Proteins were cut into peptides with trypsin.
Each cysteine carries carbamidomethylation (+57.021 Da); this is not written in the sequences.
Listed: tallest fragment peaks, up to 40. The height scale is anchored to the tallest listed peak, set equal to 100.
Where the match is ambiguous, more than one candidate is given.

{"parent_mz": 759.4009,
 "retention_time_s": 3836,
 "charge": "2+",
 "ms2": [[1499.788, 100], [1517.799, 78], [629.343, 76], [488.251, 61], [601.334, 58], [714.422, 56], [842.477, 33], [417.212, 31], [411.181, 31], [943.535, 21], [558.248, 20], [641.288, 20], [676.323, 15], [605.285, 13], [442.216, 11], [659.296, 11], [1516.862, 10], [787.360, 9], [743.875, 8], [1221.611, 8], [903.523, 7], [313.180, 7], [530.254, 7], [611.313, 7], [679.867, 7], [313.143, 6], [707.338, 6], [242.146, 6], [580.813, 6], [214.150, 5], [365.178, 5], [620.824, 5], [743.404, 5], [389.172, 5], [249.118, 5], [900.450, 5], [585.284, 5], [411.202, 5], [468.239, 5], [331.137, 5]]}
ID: QLADFTQLLANQR, 0.99
PTMs: none; Molecular formula: C66H108N20O21; Calculated monoisotopic mass: 1516.7998 Da; Precursor mass error: -8.3 ppm; Explained intensity: 57%; Cleavages seen: 8 of 12; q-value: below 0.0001; Order not fixed by the main ion series: Q1-L2, D4-F5, N11-R13
What each peak is: {"214.150": "a2", "242.146": "b2", "313.180": "b3", "411.181": "b4-NH3", "417.212": "y3", "488.251": "y4", "558.248": "b5-NH3", "601.334": "y5", "659.296": "b6-NH3", "676.323": "b6", "714.422": "y6", "787.360": "b7-NH3", "842.477": "y7", "900.450": "b8-NH3", "943.535": "y8", "1517.799": "p"}